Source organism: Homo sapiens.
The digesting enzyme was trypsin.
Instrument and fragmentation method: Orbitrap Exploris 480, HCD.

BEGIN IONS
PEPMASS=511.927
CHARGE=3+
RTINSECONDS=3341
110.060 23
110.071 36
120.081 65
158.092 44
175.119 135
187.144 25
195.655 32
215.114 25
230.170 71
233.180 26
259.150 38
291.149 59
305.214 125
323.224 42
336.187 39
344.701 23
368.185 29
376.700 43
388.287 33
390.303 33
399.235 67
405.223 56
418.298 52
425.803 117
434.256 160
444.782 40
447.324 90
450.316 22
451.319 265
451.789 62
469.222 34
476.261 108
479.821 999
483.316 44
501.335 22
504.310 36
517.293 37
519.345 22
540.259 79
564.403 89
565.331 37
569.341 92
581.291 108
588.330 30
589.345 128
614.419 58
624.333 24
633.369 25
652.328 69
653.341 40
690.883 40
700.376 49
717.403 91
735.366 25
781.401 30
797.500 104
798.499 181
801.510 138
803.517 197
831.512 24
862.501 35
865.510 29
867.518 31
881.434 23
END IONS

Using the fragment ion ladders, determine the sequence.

Precursor m/z = 511.927, charge = 3+, neutral mass = 1532.759 Da.

The y-ion series, read from the C-terminus, with a start of 19.018 (water plus a proton):
y1 175.119: +156.101 = R
y3 469.222: +294.103 = perhaps F + M(+15.99), or M + Y (order unknown)
y4 540.259: +71.037 = A
y5 653.341: +113.082 = L/I
y6 781.401: +128.060 = Q
From the final y ion to the whole peptide (MH+): 752.37 = an unread stretch

b ions in order from the N-terminus, measured from a proton (1.007):
b1 434.256: +433.249 = E with the terminal +304.21
b2 581.291: +147.035 = M(+15.99)
b3 652.328: +71.037 = A
b5 881.434: +229.106 = perhaps Q + T (order unknown)

Joining the ladders at b 652.328 and y 781.401: 101.04 = T

What the steps support is [TMTpro]-EM[Oxidation]ATQLA(294.103 Da)R; they leave the rest open. L stands for leucine or isoleucine, which have the same mass.

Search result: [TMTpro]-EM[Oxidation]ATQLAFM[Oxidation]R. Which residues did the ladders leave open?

294.103 = FM[Oxidation] (calculated 294.104)
The peptide's calculated mass is 1532.765 Da.

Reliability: near certain
Fragment assignments: y1 +R (175.119), y3 +FM[Oxidation] (469.222), y4 +A (540.259), y5 +L (653.341), y6 +Q (781.401), b1 +[TMTpro]-E (434.256), b2 +M[Oxidation] (581.291), b3 +A (652.328), b5 +TQ (881.434), y1-NH3 (158.092), y3-CH4SO (405.223), y4-CH4SO (476.261), y5-CH4SO (589.345), y6-CH4SO (717.403), b2-CH4SO (517.293), b3-CH4SO (588.330), b4-H2O (735.366), a3 (624.333), Imm-F (120.081), tag ion (305.214)